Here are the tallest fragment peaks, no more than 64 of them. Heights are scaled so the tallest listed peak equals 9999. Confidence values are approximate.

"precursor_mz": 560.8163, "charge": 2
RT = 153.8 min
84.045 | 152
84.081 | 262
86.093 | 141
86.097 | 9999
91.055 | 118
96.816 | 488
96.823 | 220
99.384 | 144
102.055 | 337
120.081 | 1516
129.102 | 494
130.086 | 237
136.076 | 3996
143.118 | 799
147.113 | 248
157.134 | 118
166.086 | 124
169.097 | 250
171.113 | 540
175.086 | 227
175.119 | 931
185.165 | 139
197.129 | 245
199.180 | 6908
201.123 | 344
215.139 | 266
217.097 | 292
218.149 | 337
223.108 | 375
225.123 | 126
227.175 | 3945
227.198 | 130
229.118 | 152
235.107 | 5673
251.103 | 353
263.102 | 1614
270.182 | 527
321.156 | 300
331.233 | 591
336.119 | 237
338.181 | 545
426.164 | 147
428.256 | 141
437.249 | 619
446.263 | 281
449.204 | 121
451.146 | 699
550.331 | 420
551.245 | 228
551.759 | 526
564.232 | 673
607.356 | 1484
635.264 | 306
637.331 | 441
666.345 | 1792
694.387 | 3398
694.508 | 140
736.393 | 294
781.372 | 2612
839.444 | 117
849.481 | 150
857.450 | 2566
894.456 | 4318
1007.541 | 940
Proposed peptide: ILIDGYDIAK (0.99)
Modifications: none
Chemical formula: C52H85N11O16
Precursor mass error: +0.4 ppm
Explained intensity: 58%
Bond coverage: 8 of 9
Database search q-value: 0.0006
Observed mass: 1119.618 Da
Matched peaks:
m/z 86.097: L/I immonium
m/z 199.180: a2+
m/z 894.456: y8+
m/z 136.076: Y immonium
m/z 227.175: b2+
m/z 781.372: y7+
m/z 666.345: y6+
m/z 1007.541: y9+
m/z 451.146: int(DGYD)
m/z 331.233: y3+
m/z 129.102: y1-H2O+
m/z 201.123: y2-NH3+
m/z 218.149: y2+
m/z 446.263: y4+
m/z 84.081: K-NH3 immonium
m/z 147.113: y1+
m/z 336.119: int(DGY)
m/z 130.086: y1-NH3+
m/z 229.118: int(ID)
m/z 449.204: int(IDGY)
Likely co-fragmented peptide: GLVLVFTGQGK [z=2] - b2+ 171.113, b3+ 270.182, y6+ 637.331, y7+ 736.393, y8+ 849.481

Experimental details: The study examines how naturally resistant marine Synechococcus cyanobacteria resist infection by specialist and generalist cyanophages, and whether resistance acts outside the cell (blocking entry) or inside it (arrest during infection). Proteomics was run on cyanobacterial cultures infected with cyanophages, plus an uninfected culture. Protein digestion was performed with trypsin. Fragment spectra were generated by HCD and measured on Q Exactive.